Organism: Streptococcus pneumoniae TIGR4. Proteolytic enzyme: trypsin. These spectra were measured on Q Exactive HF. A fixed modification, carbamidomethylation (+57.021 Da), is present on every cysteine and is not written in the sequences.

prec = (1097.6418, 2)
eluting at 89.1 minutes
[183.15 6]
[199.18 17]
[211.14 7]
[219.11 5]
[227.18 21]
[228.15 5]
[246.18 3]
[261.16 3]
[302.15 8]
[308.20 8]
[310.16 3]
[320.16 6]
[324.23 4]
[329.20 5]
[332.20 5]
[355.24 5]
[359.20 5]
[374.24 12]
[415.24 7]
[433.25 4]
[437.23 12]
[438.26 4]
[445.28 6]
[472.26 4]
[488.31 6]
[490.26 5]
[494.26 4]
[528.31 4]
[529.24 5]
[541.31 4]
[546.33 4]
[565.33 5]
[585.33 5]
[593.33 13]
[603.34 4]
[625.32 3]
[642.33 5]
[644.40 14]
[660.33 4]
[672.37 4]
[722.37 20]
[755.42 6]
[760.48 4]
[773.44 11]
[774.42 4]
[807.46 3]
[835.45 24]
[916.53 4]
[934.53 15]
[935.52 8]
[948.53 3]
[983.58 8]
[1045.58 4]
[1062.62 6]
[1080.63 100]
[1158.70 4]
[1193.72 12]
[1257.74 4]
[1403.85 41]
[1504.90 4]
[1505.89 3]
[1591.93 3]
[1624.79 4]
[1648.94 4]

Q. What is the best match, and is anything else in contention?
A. LIFATGSTPILPPIEGVEIVK [0.99]

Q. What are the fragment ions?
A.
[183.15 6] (int(PI-CO))
[199.18 17] (a2)
[211.14 7] (int(PI))
[219.11 5] (int(FA))
[227.18 21] (b2)
[228.15 5] (n/a)
[246.18 3] (y2)
[261.16 3] (int(IF))
[302.15 8] (int(FAT-H2O))
[308.20 8] (int(LPP))
[310.16 3] (n/a)
[320.16 6] (int(FAT))
[324.23 4] (int(PIL))
[329.20 5] (n/a)
[332.20 5] (int(IFA))
[355.24 5] (n/a)
[359.20 5] (n/a)
[374.24 12] (b3)
[415.24 7] (n/a)
[433.25 4] (int(IFAT))
[437.23 12] (n/a)
[438.26 4] (n/a)
[445.28 6] (b4)
[472.26 4] (n/a)
[488.31 6] (y4)
[490.26 5] (n/a)
[494.26 4] (int(PPIEG))
[528.31 4] (n/a)
[529.24 5] (n/a)
[541.31 4] (n/a)
[546.33 4] (b5)
[565.33 5] (n/a)
[585.33 5] (b6-H2O)
[593.33 13] (int(PPIEGV))
[603.34 4] (b6)
[625.32 3] (int(PIEGVE))
[642.33 5] (n/a)
[644.40 14] (y6)
[660.33 4] (n/a)
[672.37 4] (b7-H2O)
[722.37 20] (n/a)
[755.42 6] (y7-H2O)
[760.48 4] (n/a)
[773.44 11] (y7)
[774.42 4] (n/a)
[807.46 3] (n/a)
[835.45 24] (n/a)
[916.53 4] (n/a)
[934.53 15] (n/a)
[935.52 8] (n/a)
[948.53 3] (n/a)
[983.58 8] (y9)
[1045.58 4] (n/a)
[1062.62 6] (y10-H2O)
[1080.63 100] (y10)
[1158.70 4] (n/a)
[1193.72 12] (y11)
[1257.74 4] (n/a)
[1403.85 41] (y13)
[1504.90 4] (y14)
[1505.89 3] (n/a)
[1591.93 3] (y15)
[1624.79 4] (n/a)
[1648.94 4] (y16)

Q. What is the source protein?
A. NADH oxidase (nox, A0A0H2UQZ4), residues 107 to 127.